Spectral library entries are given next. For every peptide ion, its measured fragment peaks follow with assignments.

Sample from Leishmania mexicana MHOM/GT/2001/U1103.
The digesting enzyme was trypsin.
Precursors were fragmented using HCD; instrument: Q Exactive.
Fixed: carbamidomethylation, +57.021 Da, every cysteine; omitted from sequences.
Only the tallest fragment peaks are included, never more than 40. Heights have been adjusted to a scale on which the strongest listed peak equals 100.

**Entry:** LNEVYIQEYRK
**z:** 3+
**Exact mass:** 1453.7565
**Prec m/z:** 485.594
ProductMz;abundance;label
183.113;39;
185.165;13;
201.123;33;
211.108;20;b2-NH3+
216.098;31;
226.083;13;
227.066;17;
228.134;22;b2+
235.143;17;
244.092;58;
244.165;11;
245.076;11;
249.160;36;
263.140;12;
298.140;11;
302.098;71;
326.134;13;
338.182;22;
343.162;30;int. NEV
402.244;25;
411.224;15;
466.277;36;y3+
467.224;15;
501.315;22;
503.290;13;
595.316;42;y4+
616.377;12;
686.395;71;
705.367;12;y5-H2O+
706.352;32;y5-NH3+
708.367;16;
723.378;100;y5+
799.478;35;
816.456;15;
836.462;61;y6+
870.521;15;
871.411;23;
982.489;13;
999.525;75;y7+
1098.591;16;y8+
Estimated probability: 99%

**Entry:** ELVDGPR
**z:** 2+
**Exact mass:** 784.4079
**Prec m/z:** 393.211
ProductMz;abundance;label
185.165;2;
187.107;2;
191.118;2;
196.144;2;
197.128;23;
207.113;3;
215.116;2;
215.139;32;a2+
223.108;2;
225.098;2;
225.123;5;b2-H2O+
229.132;2;
243.133;4;b2+
255.145;8;y2-NH3+
262.140;2;
272.172;5;y2+
285.167;2;
303.177;3;
311.182;2;y3-H2O+
312.168;9;y3-NH3+
329.193;100;y3+
370.254;2;
385.255;2;
398.252;3;
409.183;2;
426.209;5;y4-H2O+
427.194;7;y4-NH3+
444.220;39;y4+
454.205;2;
469.324;7;
497.320;5;
525.277;2;y5-H2O+
528.329;2;
543.288;27;y5+
545.305;2;
548.319;2;
622.289;2;
656.372;3;y6+
687.316;3;
758.354;4;
Estimated probability: 99%